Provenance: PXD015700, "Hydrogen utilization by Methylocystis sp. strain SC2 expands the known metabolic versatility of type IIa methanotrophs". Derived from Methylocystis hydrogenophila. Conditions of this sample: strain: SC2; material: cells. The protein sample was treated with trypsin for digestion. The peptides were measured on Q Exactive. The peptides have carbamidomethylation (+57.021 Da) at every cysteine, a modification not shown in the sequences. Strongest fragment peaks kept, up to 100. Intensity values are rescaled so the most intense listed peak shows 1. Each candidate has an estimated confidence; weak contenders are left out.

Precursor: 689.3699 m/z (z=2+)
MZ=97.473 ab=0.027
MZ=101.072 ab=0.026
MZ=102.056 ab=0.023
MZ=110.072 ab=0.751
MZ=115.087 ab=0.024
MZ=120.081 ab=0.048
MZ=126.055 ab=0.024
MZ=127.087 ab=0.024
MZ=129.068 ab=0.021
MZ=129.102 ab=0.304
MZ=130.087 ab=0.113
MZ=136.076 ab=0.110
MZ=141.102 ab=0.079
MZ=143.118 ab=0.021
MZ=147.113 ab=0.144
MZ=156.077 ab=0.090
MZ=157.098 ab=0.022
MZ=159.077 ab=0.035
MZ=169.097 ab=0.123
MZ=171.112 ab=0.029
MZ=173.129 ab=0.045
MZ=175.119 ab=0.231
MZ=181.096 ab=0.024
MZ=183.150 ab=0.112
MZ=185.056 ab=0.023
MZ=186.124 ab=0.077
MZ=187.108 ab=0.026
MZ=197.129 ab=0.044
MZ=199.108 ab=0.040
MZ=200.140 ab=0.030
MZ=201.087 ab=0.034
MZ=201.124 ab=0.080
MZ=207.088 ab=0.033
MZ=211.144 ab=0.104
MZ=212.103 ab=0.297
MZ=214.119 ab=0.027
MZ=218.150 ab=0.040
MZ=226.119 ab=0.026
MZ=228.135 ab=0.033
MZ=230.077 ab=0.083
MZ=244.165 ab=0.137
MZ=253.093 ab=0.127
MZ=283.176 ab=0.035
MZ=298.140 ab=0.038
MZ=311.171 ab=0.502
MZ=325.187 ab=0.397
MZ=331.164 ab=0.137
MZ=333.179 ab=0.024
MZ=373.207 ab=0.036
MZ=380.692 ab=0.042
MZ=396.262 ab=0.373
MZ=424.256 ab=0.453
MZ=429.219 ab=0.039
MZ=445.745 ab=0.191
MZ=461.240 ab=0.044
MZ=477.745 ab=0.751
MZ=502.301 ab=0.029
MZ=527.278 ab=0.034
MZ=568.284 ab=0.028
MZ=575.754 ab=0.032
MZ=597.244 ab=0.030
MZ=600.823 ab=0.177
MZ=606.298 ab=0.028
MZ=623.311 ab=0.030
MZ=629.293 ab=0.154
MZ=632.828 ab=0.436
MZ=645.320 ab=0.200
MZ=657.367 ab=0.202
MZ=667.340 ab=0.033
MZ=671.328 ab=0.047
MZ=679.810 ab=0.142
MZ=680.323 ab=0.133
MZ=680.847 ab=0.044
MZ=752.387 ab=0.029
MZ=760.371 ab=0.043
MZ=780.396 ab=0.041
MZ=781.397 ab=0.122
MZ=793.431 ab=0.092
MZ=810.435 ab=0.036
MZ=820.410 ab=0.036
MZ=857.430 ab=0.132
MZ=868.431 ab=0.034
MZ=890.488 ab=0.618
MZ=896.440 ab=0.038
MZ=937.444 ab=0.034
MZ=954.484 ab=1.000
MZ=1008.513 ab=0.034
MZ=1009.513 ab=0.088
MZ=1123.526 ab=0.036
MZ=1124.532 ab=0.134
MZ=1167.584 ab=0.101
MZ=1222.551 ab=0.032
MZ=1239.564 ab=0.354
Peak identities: immonium H = 110.07 | int TV-28 = 173.13 | y1 = 175.12 | a2 = 183.15 | int NV-28 = 186.12 | int VP = 197.13 | int TV = 201.12 | b2 = 211.14 | int PN = 212.10 | int NV = 214.12 | int PNV = 311.17 | b3 = 325.19 | y6^2 = 380.69 | a4 = 396.26 | b4 = 424.26 | y7^2 = 429.22 | y8-64^2 = 445.75 | y8^2 = 477.75 | y9^2 = 527.28 | y11-64^2 = 600.82 | y5-17 = 606.30 | y5 = 623.31 | y11^2 = 632.83 | precursor-64^2 = 657.37 | y6 = 760.37 | y7-64 = 793.43 | y7 = 857.43 | y8-64 = 890.49 | y8 = 954.48 | y10 = 1167.58
First choice: IPNVPPHTVTM(ox)R
Certainty: very strong
Precursor mass error: +1.3 ppm
Intensity explained: 64%